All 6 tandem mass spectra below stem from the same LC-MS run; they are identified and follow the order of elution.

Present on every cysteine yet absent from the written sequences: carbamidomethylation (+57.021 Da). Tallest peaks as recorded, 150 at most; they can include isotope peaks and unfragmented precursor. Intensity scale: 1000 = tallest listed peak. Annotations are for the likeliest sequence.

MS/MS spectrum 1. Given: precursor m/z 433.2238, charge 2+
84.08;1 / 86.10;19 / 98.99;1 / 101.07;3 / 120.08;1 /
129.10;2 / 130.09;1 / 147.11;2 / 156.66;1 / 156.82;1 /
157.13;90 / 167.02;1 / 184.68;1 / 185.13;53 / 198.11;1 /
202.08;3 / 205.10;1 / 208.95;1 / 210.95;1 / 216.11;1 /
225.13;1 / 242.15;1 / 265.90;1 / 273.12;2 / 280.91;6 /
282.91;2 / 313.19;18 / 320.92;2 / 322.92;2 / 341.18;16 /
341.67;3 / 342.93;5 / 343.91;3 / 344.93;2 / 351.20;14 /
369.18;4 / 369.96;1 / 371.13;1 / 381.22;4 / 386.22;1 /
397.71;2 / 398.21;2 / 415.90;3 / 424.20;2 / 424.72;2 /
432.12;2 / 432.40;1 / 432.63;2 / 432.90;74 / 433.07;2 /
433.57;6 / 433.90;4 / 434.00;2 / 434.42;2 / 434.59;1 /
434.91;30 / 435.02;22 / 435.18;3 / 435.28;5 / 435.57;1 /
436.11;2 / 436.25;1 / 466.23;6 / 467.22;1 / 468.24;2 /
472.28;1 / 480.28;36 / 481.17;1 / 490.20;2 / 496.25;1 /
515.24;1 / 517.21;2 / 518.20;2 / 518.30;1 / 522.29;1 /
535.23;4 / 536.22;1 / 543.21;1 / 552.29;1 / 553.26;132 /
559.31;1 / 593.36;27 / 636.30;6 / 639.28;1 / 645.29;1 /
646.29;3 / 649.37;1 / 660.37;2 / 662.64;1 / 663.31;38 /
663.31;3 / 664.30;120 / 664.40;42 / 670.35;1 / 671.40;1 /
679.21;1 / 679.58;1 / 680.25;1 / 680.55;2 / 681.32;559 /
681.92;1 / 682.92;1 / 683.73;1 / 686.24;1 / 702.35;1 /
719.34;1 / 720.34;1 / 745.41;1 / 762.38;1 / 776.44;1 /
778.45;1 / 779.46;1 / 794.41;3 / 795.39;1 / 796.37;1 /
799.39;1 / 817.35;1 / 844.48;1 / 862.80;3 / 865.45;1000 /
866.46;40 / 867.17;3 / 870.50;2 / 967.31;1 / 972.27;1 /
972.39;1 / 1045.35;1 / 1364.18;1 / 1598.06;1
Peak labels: 147.11 y1 +K; 351.20 y3 +GF; 466.23 y4 +D; 553.26 y5 +S; 681.32 y6 +Q; 794.41 y7 +I; 397.71 y7++; 185.13 b2 +AI; 313.19 b3 +Q; 719.34 b7; 129.10 y1-H2O; 130.09 y1-NH3; 663.31 y6-H2O; 664.30 y6-NH3; 157.13 a2; 205.10 int. GF; 242.15 int. IQ; 84.08 imm(K-NH3); 86.10 imm(L/I); 101.07 imm(Q); 120.08 imm(F)
Possible identities: {"AIQSDGFK": "90%"}
Modified residues: none
Matched intensity: 42%
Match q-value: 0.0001

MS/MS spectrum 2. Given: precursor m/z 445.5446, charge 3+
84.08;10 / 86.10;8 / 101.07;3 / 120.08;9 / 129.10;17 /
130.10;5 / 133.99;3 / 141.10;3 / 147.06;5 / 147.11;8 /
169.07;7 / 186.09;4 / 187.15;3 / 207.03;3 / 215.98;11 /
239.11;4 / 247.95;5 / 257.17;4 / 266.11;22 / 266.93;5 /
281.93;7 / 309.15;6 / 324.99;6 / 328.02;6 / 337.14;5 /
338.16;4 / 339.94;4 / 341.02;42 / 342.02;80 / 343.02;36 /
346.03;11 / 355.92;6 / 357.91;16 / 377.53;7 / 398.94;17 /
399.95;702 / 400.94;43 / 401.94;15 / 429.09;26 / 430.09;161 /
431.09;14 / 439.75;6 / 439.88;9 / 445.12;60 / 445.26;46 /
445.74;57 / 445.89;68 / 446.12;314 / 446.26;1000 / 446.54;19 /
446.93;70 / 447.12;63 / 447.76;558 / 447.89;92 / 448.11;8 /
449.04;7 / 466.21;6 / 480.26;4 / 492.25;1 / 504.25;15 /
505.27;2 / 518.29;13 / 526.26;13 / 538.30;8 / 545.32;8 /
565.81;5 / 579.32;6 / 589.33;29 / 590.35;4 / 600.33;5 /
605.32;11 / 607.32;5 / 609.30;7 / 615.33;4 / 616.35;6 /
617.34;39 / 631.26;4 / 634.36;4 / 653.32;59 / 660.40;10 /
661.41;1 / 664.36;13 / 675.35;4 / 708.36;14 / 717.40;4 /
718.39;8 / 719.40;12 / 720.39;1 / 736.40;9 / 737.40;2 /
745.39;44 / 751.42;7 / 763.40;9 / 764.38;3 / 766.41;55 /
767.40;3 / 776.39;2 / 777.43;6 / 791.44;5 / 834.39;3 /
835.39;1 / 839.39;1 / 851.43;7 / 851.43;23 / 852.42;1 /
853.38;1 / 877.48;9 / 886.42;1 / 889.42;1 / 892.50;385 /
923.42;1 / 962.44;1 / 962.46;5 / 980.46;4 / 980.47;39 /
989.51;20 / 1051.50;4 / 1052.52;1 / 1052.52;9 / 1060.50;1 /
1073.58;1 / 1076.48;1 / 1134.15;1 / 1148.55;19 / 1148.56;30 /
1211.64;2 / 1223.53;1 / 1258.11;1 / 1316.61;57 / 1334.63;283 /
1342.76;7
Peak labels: 147.11 y1 +K; 518.29 y4 +NKE; 589.33 y5 +A; 736.40 y6 +F; 851.43 y7 +D; 980.47 y8 +E; 1051.50 y9 +A; 526.26 y9++; 1148.56 y10 +P; 129.10 y1-H2O; 718.39 y6-H2O; 834.39 y7-NH3; 962.46 y8-H2O; 266.11 b3-H2O; 1334.63 prec; 84.08 imm(K-NH3); 120.08 imm(F); 835.39 y7-NH3 iso1
Possible identities: {"EGPAEDFANKEK": "90%"}
Modified residues: none
Matched intensity: 10%
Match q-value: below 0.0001

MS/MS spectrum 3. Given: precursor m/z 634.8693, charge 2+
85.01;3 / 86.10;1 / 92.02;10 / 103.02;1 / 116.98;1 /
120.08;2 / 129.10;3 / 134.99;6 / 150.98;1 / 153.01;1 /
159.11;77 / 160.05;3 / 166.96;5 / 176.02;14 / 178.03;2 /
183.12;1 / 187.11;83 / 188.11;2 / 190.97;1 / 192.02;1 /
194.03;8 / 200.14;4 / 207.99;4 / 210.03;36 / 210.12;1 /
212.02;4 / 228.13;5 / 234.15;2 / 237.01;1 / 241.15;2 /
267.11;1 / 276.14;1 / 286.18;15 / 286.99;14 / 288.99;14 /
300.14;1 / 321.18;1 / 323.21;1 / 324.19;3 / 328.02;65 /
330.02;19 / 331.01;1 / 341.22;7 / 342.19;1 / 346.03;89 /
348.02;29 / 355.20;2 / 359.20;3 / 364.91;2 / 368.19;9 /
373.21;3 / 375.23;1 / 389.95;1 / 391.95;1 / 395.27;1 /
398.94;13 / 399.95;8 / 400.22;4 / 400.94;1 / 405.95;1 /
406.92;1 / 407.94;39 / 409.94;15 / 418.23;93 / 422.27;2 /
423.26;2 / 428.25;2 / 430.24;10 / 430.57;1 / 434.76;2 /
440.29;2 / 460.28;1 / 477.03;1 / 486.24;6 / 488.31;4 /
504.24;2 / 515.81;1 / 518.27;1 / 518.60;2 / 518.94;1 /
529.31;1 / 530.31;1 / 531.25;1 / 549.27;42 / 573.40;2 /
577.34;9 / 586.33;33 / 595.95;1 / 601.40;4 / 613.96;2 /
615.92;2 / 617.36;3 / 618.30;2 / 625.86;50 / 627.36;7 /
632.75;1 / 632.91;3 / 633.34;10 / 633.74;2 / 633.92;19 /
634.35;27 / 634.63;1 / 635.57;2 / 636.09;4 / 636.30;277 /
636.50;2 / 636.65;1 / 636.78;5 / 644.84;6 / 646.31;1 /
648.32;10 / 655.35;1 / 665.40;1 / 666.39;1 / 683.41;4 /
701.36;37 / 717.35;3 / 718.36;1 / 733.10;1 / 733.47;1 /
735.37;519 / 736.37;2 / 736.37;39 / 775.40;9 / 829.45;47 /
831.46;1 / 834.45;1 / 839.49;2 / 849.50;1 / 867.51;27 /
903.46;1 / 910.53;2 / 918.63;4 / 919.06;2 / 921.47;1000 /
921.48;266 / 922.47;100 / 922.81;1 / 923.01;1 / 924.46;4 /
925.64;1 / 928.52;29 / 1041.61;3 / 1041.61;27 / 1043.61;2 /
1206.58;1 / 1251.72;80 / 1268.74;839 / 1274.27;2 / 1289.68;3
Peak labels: 430.24 y4; 529.31 y5 +V; 586.33 y6 +G; 701.36 y7 +D; 829.45 y8 +K; 928.52 y9 +V; 1041.61 y10 +L; 228.13 b2 +QV; 341.22 b3 +L; 440.29 b4 +V; 683.41 b6 +KD; 839.49 b8 +GV; 910.53 b9 +A; 210.12 b2-H2O; 323.21 b3-H2O; 324.19 b3-NH3; 422.27 b4-H2O; 423.26 b4-NH3; 665.40 b6-H2O; 666.39 b6-NH3; 200.14 a2; 625.86 prec-H2O++; 1268.74 prec; 86.10 imm(L/I)
Possible identities: {"QVLVKDGVAPSR": "90%"}
Modified residues: none
Matched intensity: 25%
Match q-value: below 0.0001

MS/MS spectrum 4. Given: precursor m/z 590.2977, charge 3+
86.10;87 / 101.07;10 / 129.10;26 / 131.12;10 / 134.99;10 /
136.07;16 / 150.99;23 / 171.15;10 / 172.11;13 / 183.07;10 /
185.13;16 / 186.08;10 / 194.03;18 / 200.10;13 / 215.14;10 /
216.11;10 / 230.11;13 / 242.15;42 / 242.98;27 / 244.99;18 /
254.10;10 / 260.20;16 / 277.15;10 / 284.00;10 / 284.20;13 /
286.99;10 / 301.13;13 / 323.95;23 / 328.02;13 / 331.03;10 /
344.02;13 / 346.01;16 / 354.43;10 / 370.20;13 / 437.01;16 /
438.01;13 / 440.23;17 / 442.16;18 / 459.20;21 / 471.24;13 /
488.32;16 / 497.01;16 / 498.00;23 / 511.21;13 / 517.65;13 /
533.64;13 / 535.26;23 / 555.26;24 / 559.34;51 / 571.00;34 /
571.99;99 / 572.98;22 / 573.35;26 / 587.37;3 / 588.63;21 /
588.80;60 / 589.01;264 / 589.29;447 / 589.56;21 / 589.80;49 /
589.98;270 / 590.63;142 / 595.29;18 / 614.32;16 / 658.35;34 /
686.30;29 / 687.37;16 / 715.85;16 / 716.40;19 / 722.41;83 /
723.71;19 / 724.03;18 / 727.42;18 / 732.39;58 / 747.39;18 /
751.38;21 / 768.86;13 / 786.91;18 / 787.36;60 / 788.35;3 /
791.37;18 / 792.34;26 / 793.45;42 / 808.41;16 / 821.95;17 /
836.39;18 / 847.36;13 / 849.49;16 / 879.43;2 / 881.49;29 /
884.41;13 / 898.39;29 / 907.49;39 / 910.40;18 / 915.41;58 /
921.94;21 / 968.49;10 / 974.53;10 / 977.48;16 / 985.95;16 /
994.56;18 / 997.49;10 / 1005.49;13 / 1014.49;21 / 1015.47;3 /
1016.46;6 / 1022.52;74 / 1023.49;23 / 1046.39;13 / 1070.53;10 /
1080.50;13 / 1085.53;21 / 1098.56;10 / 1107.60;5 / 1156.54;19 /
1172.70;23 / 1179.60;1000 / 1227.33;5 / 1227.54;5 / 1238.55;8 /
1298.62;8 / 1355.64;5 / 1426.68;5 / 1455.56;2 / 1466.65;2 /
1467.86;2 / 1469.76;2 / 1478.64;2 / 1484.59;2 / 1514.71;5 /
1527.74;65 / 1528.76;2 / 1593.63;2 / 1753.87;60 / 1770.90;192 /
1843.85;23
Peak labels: 555.26 y5; 686.30 y6 +M; 787.36 y7 +T; 915.41 y8 +Q; 1014.49 y9 +V; 1085.53 y10 +A; 1156.54 y11 +A; 1298.62 y13 +AA; 1527.74 y15 +QT; 242.15 b2 +LQ; 898.39 y8-NH3; 86.10 imm(L/I); 101.07 imm(Q)
Possible identities: {"LQQTAAAAVQTMDAGHR": "90%"}
Modified residues: none
Matched intensity: 10%
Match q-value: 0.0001

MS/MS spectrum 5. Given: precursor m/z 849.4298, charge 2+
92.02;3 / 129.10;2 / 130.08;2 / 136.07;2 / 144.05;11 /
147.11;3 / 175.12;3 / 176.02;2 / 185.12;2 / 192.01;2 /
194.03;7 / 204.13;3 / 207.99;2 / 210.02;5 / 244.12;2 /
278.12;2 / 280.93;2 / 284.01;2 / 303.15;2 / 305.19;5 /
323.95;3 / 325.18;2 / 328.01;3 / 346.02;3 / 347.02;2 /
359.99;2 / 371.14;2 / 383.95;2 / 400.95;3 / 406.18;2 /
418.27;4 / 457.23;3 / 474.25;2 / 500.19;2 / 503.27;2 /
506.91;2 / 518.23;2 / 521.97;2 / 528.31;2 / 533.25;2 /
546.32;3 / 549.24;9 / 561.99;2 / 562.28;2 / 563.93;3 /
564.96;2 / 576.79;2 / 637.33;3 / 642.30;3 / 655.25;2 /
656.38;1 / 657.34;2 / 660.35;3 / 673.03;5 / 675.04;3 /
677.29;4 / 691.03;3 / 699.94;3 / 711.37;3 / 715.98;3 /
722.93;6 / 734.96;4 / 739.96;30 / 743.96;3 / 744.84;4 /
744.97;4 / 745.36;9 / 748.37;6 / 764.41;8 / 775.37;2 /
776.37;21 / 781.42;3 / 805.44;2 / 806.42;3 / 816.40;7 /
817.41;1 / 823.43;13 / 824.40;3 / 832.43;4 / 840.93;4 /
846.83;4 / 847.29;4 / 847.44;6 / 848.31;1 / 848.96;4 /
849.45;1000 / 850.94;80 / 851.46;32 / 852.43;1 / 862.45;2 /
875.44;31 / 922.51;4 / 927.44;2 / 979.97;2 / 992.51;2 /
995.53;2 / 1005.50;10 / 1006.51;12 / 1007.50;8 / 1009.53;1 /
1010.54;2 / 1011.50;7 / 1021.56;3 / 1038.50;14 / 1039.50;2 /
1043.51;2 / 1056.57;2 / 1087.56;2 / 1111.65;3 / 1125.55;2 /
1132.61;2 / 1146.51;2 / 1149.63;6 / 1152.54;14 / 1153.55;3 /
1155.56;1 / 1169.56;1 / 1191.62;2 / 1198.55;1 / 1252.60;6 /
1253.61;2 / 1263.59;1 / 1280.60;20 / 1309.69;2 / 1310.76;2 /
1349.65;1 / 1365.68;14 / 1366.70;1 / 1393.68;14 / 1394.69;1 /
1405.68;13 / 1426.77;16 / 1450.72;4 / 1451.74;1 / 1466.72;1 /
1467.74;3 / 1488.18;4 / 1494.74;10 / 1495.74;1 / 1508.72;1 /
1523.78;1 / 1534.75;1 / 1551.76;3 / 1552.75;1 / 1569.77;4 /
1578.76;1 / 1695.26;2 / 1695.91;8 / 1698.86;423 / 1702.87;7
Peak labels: 147.11 y1 +K; 204.13 y2 +G; 305.19 y3 +T; 418.27 y4 +L; 546.32 y5 +Q; 823.43 y7 +YN; 922.51 y8 +V; 1021.56 y9 +V; 1149.63 y10 +Q; 549.24 b4; 677.29 b5 +Q; 776.37 b6 +V; 875.44 b7 +V; 1038.50 b8 +Y; 1152.54 b9 +N; 576.79 b9++; 1280.60 b10 +Q; 1393.68 b11 +L; 1494.74 b12 +T; 1551.76 b13 +G; 129.10 y1-H2O; 528.31 y5-H2O; 806.42 y7-NH3; 1132.61 y10-NH3; 303.15 b2-NH3; 1263.59 b10-NH3; 1534.75 b13-NH3; 748.37 a6; 847.44 a7; 840.93 prec-NH3++; 136.07 imm(Y); 1039.50 b8 iso1; 1153.55 b9 iso1; 1394.69 b11 iso1; 1495.74 b12 iso1
Possible identities: {"YRNDQVVYNQLTGK": "99%"}
Modified residues: none
Matched intensity: 10%
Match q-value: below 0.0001

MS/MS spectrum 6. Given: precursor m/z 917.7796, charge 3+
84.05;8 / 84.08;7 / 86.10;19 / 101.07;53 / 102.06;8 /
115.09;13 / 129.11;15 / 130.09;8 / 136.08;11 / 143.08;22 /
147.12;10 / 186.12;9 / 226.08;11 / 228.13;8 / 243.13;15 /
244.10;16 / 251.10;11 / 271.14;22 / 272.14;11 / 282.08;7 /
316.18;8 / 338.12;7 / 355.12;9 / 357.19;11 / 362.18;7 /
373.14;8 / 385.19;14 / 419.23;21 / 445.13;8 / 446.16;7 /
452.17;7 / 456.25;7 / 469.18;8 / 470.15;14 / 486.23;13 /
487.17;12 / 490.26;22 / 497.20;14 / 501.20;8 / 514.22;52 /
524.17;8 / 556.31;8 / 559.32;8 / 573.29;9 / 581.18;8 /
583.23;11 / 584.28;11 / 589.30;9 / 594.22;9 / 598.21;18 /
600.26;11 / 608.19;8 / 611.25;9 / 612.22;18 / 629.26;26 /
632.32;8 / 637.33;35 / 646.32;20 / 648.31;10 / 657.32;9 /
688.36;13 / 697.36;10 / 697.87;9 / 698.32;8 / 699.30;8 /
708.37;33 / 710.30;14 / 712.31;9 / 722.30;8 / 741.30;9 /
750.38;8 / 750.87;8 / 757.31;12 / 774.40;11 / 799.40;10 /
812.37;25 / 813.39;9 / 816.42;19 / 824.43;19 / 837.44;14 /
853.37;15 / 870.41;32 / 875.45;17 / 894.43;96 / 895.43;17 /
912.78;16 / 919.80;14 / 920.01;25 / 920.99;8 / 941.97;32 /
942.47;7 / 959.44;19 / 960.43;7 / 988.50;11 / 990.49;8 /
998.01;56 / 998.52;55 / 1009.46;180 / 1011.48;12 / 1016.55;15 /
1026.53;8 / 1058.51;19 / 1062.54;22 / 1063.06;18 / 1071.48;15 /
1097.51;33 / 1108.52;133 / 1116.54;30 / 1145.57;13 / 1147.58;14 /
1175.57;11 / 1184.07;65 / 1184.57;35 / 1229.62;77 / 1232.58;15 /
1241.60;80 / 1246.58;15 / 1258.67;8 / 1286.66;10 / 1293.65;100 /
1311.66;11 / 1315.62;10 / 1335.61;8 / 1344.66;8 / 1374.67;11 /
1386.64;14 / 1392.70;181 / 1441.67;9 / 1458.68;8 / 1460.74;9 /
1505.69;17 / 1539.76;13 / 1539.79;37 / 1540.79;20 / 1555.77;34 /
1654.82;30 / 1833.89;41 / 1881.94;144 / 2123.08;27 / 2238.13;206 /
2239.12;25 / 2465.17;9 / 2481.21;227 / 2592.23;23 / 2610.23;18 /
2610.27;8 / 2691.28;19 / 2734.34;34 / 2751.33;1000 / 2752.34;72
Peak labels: 147.12 y1 +K; 419.23 y5; 490.26 y6 +A; 637.33 y7 +F; 708.37 y8 +A; 894.43 y10 +GE; 1009.46 y11 +D; 1108.52 y12 +V; 1293.65 y14 +GK; 1392.70 y15 +V; 1539.79 y16 +F; 1654.82 y17 +D; 1881.94 y19 +NI; 998.01 y20++ +L; 2123.08 y21 +Q; 2238.13 y22 +D; 1184.07 y23++ +E; 2481.21 y24 +N; 143.08 b2 +AA; 271.14 b3 +Q; 385.19 b4 +N; 514.22 b5 +E; 629.26 b6 +D; 757.31 b7 +Q; 870.41 b8 +L; 1097.51 b10 +NI; 1458.68 b13 +DFV; 688.36 y15-NH3++; 875.45 y18-H2O++; 1175.57 y23-NH3++; 1232.58 y24-NH3++; 2592.23 y25-NH3; 497.20 b5-NH3; 611.25 b6-H2O; 612.22 b6-NH3; 853.37 b8-NH3; 1441.67 b13-NH3; 813.39 b15-H2O++; 115.09 a2; 357.19 a4; 2751.33 prec; 186.12 int. GK; 355.12 int. EDQ-H2O; 373.14 int. EDQ; 84.08 imm(K-NH3); 86.10 imm(L/I); 101.07 imm(Q); 895.43 y10 iso1; 998.52 y20++ iso1; 1184.57 y23++ iso1; 1540.79 y16 iso1; 2239.12 y22 iso1; 2752.34 prec iso1
Possible identities: {"AAQNEDQLNIDFVGKVDGEAFAGGSAK": "99%"}
Modified residues: none
Matched intensity: 71%
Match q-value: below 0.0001

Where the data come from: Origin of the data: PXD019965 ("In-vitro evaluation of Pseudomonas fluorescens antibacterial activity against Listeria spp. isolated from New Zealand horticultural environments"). The sample under study is from Pseudomonas fluorescens. Protein digestion was performed with trypsin. The mass spectrometer was TripleTOF 6600.